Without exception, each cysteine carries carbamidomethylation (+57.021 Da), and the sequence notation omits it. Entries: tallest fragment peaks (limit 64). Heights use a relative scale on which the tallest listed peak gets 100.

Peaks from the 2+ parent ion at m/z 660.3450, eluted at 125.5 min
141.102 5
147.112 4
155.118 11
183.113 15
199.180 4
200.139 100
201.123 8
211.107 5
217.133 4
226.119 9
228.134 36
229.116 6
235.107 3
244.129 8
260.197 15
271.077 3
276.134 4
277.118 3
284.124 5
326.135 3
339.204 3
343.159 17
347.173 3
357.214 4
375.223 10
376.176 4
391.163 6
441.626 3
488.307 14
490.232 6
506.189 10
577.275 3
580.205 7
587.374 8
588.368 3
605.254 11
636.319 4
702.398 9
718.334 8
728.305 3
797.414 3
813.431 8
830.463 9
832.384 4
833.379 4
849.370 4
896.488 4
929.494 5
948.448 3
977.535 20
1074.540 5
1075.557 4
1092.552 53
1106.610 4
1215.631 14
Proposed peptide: NLDFQDVLDKL
Assignment confidence: 99%
Modifications: none; Chemical formula: C59H94N14O20; Precursor mass error: -1.1 ppm; Matched intensity: 69%; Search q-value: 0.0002; Species: Cricetulus griseus; Precursor neutral mass: 1318.675 Da; Order not fixed by the main ion series: N1-L2, K10-L11
Fragment matches: 200.139 = a2 | 201.123 = internal-LD-CO | 211.107 = b2-NH3 | 228.134 = b2 | 229.116 = internal-LD | 244.129 = internal-DK | 260.197 = y2 | 276.134 = internal-FQ | 326.135 = b3-NH3 | 343.159 = b3 | 357.214 = y3-H2O | 375.223 = y3 | 391.163 = internal-DFQ | 488.307 = y4 | 490.232 = b4 | 506.189 = internal-DFQD | 587.374 = y5 | 702.398 = y6 | 813.431 = y7-NH3 | 830.463 = y7 | 832.384 = b7 | 977.535 = y8 | 1074.540 = y9-H2O | 1092.552 = y9

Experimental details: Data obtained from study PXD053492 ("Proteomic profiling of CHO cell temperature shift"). The sample is from Cricetulus griseus. The sample: strain: CHO-K1 (monoclonal antibody producing); material: cells; medium: SFM-II; treatment: temperature shift to 31 °C. The sample was digested using trypsin. Precursors were fragmented using HCD; instrument: Orbitrap Eclipse.